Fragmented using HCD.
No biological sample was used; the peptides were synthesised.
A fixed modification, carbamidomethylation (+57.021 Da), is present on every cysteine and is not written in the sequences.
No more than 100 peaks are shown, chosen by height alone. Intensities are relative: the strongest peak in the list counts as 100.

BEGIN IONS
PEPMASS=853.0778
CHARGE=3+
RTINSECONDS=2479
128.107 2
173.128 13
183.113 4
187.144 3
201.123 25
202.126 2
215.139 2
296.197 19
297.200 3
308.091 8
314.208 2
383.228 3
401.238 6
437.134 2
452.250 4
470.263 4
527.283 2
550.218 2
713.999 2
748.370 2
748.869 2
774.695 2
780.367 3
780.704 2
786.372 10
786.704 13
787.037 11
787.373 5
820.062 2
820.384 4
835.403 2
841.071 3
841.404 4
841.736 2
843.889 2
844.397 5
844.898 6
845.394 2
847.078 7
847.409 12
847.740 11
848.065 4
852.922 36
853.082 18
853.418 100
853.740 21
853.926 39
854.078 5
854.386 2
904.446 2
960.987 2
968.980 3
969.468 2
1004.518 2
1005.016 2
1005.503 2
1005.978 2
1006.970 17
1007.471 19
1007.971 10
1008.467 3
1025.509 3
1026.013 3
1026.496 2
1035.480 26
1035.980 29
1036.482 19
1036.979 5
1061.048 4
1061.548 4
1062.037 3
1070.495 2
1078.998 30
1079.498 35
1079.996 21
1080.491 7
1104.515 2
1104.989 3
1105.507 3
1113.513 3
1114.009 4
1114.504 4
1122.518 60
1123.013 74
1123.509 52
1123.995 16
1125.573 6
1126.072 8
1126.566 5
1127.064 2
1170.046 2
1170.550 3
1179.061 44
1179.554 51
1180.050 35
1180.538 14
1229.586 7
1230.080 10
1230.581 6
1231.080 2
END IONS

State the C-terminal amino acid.
E, glutamate.

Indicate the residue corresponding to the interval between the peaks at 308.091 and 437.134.
The match is glutamate (E): gap 129.043, residue mass 129.043.

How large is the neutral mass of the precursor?
2556.212 Da, the result of (m/z minus 1.00728) times 3.

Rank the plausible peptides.
VTISSGPEVSVRLCHQWALECE
Chance of being right: 99%

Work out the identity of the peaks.
1123.013 = y_19 2+ isotope | 1122.518 = y_19 2+ | 1123.509 = y_19 2+ 2nd isotope | 1179.554 = y_20 2+ isotope | 1179.061 = y_20 2+ | 1079.498 = y_18 2+ isotope | 1180.050 = y_20 2+ 2nd isotope | 1078.998 = y_18 2+ | 1035.980 = y_17 2+ isotope | 1035.480 = y_17 2+ | 201.123 = b_2 | 1079.996 = y_18 2+ 2nd isotope | 1036.482 = y_17 2+ 2nd isotope | 296.197 = b_3-H2O | 1007.471 = y_16 2+ isotope | 853.082 = parent 3+ | 1006.970 = y_16 2+ | 173.128 = a_2 | 786.704 = y_20 3+ isotope | 847.409 = parent-NH3 3+ | 847.740 = parent-NH3 3+ isotope | 787.037 = y_20 3+ 2nd isotope | 1007.971 = y_16 2+ 2nd isotope | 786.372 = y_20 3+ | 1230.080 = y_21 2+ isotope | 1126.072 = b_20 2+ isotope | 308.091 = y_2 | 847.078 = parent-H2O 3+ | 1080.491 = y_18 2+ 3rd isotope | 1229.586 = y_21 2+ | 844.898 = y_13 2+ isotope | 1125.573 = b_20 2+ | 401.238 = b_4 | 1230.581 = y_21 2+ 2nd isotope | 787.373 = y_20 3+ 3rd isotope | 1036.979 = y_17 2+ 3rd isotope | 1126.566 = b_20 2+ 2nd isotope | 844.397 = y_13 2+ | 183.113 = b_2-H2O | 1061.048 = b_19 2+ | 1114.504 = y_19-H2O 2+ 2nd isotope | 470.263 = b_5-H2O | 1114.009 = y_19-H2O 2+ isotope | 1061.548 = b_19 2+ isotope | 1008.467 = y_16 2+ 3rd isotope | 187.144 = int(TI-CO) | 968.980 = b_17 2+ | 1170.550 = y_20-H2O 2+ isotope | 297.200 = b_3-H2O isotope | 1113.513 = y_19-H2O 2+ | 383.228 = b_4-H2O | 1005.016 = b_18 2+ isotope | 1231.080 = y_21 2+ 3rd isotope | 215.139 = int(TI) | 1004.518 = b_18 2+ | 437.134 = y_3 | 1127.064 = b_20 2+ 3rd isotope | 527.283 = b_6-H2O | 1170.046 = y_20-H2O 2+ | 202.126 = b_2 isotope | 845.394 = y_13 2+ 2nd isotope | 550.218 = y_4 | 314.208 = b_3